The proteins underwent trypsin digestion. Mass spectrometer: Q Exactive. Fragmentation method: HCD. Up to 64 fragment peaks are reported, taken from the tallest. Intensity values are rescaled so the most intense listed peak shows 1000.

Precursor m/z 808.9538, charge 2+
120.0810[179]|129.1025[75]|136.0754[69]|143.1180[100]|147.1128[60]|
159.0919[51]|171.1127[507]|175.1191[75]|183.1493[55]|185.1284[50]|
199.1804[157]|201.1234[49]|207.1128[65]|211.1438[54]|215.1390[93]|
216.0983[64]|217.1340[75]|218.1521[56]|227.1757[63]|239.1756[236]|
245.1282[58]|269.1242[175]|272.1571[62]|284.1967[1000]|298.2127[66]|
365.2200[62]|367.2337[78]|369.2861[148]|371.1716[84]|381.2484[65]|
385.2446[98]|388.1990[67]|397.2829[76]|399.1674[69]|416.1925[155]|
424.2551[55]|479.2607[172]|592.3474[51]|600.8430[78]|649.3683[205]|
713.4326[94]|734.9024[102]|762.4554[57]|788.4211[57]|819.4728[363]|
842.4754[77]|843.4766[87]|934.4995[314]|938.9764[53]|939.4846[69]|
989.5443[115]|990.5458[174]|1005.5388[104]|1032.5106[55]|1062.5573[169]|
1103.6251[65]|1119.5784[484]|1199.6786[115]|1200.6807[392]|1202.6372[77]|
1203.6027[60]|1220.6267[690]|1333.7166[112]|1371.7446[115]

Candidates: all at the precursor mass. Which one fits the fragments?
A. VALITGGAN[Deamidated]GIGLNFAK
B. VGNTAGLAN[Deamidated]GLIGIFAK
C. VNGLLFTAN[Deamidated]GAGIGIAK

Best fit: A
Looking at matched b and y ions, we get 17 for A, 3 for B and 2 for C.

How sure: near certain, 99%
Ions assigned: {"120.0810": "immonium F", "129.1025": "y1-H2O+", "143.1180": "a2+", "147.1128": "y1+", "171.1127": "b2+", "185.1284": "internal AL", "199.1804": "internal LI-CO", "201.1234": "y2-NH3+", "215.1390": "internal IT", "216.0983": "internal TGG", "218.1521": "y2+", "227.1757": "internal LI", "284.1967": "b3+", "298.2127": "internal ALI", "365.2200": "y3+", "369.2861": "a4+", "385.2446": "internal LITG", "397.2829": "b4+", "479.2607": "y4+", "592.3474": "y5+", "649.3683": "y6+", "762.4554": "y7+", "819.4728": "y8+", "934.4995": "y9+", "1005.5388": "y10+", "1062.5573": "y11+", "1119.5784": "y12+", "1203.6027": "y13-NH3+", "1220.6267": "y13+", "1333.7166": "y14+"}